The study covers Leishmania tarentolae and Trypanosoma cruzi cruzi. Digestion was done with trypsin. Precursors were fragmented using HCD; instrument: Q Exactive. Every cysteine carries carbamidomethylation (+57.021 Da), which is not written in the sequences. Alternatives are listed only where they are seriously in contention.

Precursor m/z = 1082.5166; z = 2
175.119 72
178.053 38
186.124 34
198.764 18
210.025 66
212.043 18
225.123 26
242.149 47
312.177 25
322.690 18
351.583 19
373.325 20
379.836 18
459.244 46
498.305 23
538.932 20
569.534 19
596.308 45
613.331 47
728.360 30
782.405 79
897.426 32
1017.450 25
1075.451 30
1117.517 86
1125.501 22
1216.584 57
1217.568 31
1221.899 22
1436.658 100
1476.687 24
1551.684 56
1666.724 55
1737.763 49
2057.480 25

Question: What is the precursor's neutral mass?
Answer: Result 2163.019 Da; calc: (m/z − 1.00728) × 2.

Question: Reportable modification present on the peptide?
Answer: Nope.

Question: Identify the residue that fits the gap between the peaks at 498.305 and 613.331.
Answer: Peak-to-peak difference 115.026; matches aspartate (D), residue mass 115.027.

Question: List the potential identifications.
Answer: IQGKADDGYVGYDSVHFHR [0.99]

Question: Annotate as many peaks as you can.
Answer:
y12: 1436.658
y9: 1117.517
y6: 782.405
y1: 175.119
y10: 1216.584
y13: 1551.684
y14: 1666.724
y15: 1737.763
b6: 613.331
b2: 242.149
y3: 459.244
y4: 596.308
internal-GK: 186.124
y7: 897.426
b7: 728.360
b2-NH3: 225.123
y18-NH3²⁺: 1017.450
y2: 312.177
b5: 498.305

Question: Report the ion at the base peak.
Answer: Ion y12 is the peak at m/z 1436.658: the last 12 residues (GYVGYDSVHFHR), charge 1+.

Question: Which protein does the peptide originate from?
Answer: Uncharacterized protein (LtaPh_2211700, A0A640KGL0, Leishmania tarentolae), residues 127 to 145.

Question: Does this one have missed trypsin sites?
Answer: 1 missed, following K4.